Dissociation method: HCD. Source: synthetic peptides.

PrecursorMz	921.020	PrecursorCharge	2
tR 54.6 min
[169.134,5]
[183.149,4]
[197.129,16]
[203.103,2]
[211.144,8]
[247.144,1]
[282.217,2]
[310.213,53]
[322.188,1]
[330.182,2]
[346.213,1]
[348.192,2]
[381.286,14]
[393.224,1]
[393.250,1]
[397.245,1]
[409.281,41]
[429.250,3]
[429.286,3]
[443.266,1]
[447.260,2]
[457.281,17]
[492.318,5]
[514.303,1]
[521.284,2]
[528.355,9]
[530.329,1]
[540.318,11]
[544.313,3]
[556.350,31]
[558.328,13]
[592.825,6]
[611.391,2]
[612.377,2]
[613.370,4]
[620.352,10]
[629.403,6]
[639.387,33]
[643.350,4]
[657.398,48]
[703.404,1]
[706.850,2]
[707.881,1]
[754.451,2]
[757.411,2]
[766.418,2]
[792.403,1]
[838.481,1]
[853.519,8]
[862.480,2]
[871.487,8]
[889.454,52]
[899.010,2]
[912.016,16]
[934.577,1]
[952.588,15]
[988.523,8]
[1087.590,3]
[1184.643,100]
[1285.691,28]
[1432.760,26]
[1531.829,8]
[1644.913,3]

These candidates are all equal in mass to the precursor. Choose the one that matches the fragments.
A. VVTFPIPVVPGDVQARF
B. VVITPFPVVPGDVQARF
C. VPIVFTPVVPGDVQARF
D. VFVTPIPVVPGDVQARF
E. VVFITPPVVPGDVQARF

Select C (VPIVFTPVVPGDVQARF).

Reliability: 99%
Matched peaks:
  169.134 a2
  183.149 int(PI-CO)
  197.129 b2
  211.144 int(PI)
  247.144 int(VF)
  282.217 a3
  310.213 b3
  322.188 y2
  330.182 int(VFT-H2O)
  348.192 int(VFT)
  381.286 a4
  393.224 y3
  393.250 int(PVVP)
  397.245 int(TPVV)
  409.281 b4
  457.281 int(PIVF)
  521.284 y4
  528.355 a5
  556.350 b5
  558.328 int(PIVFT)
  592.825 y11++
  620.352 y5
  629.403 a6
  639.387 b6-H2O
  643.350 y12++
  657.398 b6
  707.881 y13-H2O++
  754.451 b7
  757.411 y14-H2O++
  766.418 y14++
  792.403 y7
  838.481 b16++
  853.519 b8
  862.480 y16-H2O++
  871.487 y16++
  889.454 y8
  912.016 precursor-H2O++
  934.577 b9-H2O
  952.588 b9
  988.523 y9
  1087.590 y10
  1184.643 y11
  1285.691 y12
  1432.760 y13
  1531.829 y14
  1644.913 y15